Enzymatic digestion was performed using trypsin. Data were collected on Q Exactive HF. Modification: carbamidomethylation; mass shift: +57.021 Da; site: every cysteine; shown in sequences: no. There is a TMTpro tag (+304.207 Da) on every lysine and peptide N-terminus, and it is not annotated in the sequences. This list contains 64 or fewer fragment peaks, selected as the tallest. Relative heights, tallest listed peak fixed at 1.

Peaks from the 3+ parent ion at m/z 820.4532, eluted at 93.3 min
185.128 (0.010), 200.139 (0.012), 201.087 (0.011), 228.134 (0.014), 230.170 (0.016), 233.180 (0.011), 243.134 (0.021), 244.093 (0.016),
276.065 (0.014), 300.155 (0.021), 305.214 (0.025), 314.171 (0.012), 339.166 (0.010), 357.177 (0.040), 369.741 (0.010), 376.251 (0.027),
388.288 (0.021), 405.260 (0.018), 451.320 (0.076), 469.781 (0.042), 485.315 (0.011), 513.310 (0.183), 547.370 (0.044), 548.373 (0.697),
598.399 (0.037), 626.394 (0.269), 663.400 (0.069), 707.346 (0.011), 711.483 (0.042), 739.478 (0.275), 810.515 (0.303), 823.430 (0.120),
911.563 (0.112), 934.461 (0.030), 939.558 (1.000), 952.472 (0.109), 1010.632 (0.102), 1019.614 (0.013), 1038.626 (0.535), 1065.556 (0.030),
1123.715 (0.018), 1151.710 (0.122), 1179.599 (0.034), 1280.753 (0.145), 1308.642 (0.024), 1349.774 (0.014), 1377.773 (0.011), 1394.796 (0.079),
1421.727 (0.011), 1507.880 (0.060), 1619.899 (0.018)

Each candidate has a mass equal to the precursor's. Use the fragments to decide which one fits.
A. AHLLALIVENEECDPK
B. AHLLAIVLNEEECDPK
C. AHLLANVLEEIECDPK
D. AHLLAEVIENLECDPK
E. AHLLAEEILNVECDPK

Choose D, AHLLAEVIENLECDPK. Matched b and y ions: 11 for A, 11 for B, 13 for C, 20 for D and 12 for E.

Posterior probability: 99%
Peaks accounted for: 451.320 = y1, 548.373 = y2, 663.400 = y3, 823.430 = y4, 952.472 = y5, 1065.556 = y6, 1179.599 = y7, 1308.642 = y8, 1421.727 = y9, 376.251 = b1, 513.310 = b2, 626.394 = b3, 739.478 = b4, 810.515 = b5, 939.558 = b6, 1038.626 = b7, 1151.710 = b8, 1280.753 = b9, 1394.796 = b10, 1507.880 = b11, 934.461 = y5-H2O, 1377.773 = b10-NH3, 1619.899 = b12-NH3, 485.315 = a2, 598.399 = a3, 711.483 = a4, 911.563 = a6, 1010.632 = a7, 1123.715 = a8, 185.128 = internal-LA, 200.139 = internal-NL-CO, 201.087 = internal-AE, 228.134 = internal-NL, 243.134 = internal-IE, 244.093 = internal-EN, 276.065 = internal-CD, 300.155 = internal-AEV, 314.171 = internal-LAE, 339.166 = internal-IEN-H2O, 357.177 = internal-IEN, 305.214 = whole tag